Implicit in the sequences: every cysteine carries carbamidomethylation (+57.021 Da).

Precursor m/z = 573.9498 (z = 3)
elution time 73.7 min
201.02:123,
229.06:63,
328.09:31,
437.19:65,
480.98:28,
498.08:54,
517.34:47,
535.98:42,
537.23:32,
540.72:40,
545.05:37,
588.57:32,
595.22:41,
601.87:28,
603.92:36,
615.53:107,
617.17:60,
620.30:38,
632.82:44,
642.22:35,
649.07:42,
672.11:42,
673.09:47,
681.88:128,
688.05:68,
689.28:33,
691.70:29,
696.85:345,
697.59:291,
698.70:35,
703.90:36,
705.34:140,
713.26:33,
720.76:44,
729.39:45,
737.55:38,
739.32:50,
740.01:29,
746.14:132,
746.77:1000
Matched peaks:
y4 437.19
y6 +YL 713.26
y11^2 615.53
y12^2 +Y 696.85
y13^2 +V 746.77
b2 +DI 229.06
b3 +V 328.09
b5 +YE 620.30
b13-H2O^2 705.34
a2 201.02
What it could be:
* DIVYESATKYLSGHH (prob. 90%)
Modifications: none
Chemical formula: C77H114N20O25
Theoretical neutral mass: 1718.8264 Da
Explained intensity: 54%
Bond coverage: 6 of 14
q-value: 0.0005
Source protein: Cystathionine beta-lyase (str3, O94350)
Protein positions: 194-208
Species: Schizosaccharomyces pombe

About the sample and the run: Source organism: Schizosaccharomyces pombe OY26. The sample: strain: oy26; material: whole cell lysate; extract: in-gel digest with AspN. The enzyme used for digestion was Asp-N. Mass spectrometer: LTQ Orbitrap Elite. Fragmentation method: CID. Fragments were measured at unit resolution, so match them within 0.5 m/z.